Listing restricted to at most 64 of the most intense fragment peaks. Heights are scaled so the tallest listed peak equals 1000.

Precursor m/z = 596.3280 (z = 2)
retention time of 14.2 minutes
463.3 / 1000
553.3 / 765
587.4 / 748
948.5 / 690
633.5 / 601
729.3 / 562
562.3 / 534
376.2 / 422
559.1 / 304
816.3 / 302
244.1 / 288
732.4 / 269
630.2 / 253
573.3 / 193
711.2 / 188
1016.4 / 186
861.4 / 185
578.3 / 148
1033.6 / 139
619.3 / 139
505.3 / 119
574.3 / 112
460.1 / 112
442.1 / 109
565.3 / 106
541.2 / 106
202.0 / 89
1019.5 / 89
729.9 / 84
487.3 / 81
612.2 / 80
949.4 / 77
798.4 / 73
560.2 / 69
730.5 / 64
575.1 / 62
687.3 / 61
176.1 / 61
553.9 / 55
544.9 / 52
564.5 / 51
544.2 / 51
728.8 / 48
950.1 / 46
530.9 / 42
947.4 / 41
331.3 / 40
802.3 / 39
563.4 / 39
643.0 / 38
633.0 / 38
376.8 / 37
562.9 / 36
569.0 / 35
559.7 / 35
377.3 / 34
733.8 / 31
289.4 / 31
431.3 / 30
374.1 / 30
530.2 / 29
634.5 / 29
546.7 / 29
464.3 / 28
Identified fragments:
y1+ +K(tmt): 376.2
y2+ +S: 463.3
y3+ +V: 562.3
y4+ +A: 633.5
y5+ +V: 732.4
y6+ +E: 861.4
y6++: 431.3
y9++ +DGA: 553.3
b5+: 460.1
b6+ +V: 559.1
b7+ +A: 630.2
b8+ +V: 729.3
b9+ +S: 816.3
b5-H2O+: 442.1
b6-H2O+: 541.2
b7-H2O+: 612.2
b9-H2O+: 798.4
parent-H2O++: 587.4
y2+ iso1: 464.3
y4+ iso1: 634.5
Sequences that fit: {"SDGAEVAVSK(tmt)": "confident, 99%"}
Modifications: a TMT 6/10/11-plex tag on K10
Formula: C47[13C]4H87N12[15N]O19
Intensity explained: 62%
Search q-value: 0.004
Protein: Metalloprotease PmbA (pmbA, P0AFK1)
Organism: Escherichia coli
Order not shown by the fragments: D2-A4

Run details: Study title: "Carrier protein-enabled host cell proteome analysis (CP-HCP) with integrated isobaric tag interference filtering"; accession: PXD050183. Biological source: Escherichia coli. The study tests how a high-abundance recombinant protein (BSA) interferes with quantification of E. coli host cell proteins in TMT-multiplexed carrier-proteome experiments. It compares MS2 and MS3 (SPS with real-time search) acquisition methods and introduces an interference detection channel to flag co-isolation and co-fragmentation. Experimental condition: strain: DH5-alpha; material: cell lysate digest; medium: LB broth. Proteins were subjected to digestion with trypsin. The spectra come from Orbitrap Fusion, and fragmentation was by CID. Fragment masses are of low resolution, good to about 0.5 m/z.